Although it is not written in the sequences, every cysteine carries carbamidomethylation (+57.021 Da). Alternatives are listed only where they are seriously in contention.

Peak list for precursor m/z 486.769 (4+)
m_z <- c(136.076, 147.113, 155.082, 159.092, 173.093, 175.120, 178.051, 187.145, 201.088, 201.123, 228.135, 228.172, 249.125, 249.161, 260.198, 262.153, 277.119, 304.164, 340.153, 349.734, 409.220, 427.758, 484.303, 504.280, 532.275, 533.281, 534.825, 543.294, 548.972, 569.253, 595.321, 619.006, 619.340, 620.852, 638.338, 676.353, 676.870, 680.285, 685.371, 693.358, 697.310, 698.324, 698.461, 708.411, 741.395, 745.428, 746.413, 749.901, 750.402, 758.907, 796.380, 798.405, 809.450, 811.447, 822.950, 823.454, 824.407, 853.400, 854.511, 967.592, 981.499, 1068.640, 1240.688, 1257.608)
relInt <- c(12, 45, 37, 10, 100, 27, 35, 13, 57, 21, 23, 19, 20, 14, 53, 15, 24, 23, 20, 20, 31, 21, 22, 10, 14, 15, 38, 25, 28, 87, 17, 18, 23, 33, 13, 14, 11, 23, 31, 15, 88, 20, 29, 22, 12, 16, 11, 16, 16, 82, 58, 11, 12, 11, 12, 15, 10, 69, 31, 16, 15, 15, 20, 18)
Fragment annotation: 147.113 y1+, 260.198 y2+, 854.511 y7+, 427.758 y7++, 967.592 y8+, 484.303 y8++, 1068.640 y9+, 534.825 y9++, 1240.688 y11+, 620.852 y11++, 685.371 y12++, 758.907 y13++, 822.950 y14++, 548.972 y14+++, 201.088 b2+, 676.870 y12-NH3++, 749.901 y13-H2O++, 750.402 y13-NH3++, 173.093 a2+, 504.280 int. EVKF, 823.454 y14++ 13C
Likeliest peptide: AEVKFEGDTLVN(-nh3)RIELK 70%
Observed mass: 1943.047 Da

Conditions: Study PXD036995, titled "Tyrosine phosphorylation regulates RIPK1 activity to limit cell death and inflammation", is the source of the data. The sample material stems from Homo sapiens. Sample conditions: strain: HEK293T; material: cells; genotype: overexpression of Flag-tagged human RIPK1; treatment: anti-Flag pull-down of Flag-RIPK1; extract: anti-Flag immunoprecipitate, in-gel tryptic digest. Digestion was done with trypsin. Fragmentation: HCD; instrument: Orbitrap Fusion.